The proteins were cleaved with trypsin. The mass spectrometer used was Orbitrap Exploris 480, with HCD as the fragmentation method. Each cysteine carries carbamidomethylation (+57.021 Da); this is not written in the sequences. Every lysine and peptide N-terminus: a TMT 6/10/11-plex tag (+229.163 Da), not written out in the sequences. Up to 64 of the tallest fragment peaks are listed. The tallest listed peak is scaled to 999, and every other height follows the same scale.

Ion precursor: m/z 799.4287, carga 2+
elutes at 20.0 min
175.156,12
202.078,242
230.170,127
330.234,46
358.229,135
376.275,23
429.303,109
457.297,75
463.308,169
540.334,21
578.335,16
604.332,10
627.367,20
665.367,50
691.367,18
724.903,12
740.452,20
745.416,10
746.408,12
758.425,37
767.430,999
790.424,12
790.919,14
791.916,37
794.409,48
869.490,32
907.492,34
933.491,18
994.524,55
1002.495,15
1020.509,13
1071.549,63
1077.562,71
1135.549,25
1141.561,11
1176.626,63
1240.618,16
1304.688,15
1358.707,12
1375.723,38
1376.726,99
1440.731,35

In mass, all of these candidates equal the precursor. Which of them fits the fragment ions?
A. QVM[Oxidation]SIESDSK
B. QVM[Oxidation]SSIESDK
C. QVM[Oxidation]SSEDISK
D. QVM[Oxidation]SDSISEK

QVM[Oxidation]SIESDSK, choice A. Compare the matched b and y ions: 15 for A, 11 for B, 11 for C and 9 for D.

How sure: confident
Ions assigned: 767.430 parent-CH4SO++, 463.308 y2, 358.229 b1, 230.170 cleaved tag, 429.303 a2, 457.297 b2, 1077.562 y8-CH4SO, 1071.549 b8-CH4SO, 1176.626 y9-CH4SO, 994.524 y7, 665.367 y4, 794.409 y5, 330.234 a1, 907.492 y6, 869.490 b6-CH4SO, 1135.549 b8, 376.275 y1, 540.334 b3-CH4SO, 627.367 b4-CH4SO, 740.452 b5-CH4SO, 691.367 b4, 933.491 b6, 578.335 y3, 1240.618 y9, 790.919 parent-NH3++, 790.424 parent-H2O++, 1141.561 y8, 604.332 b3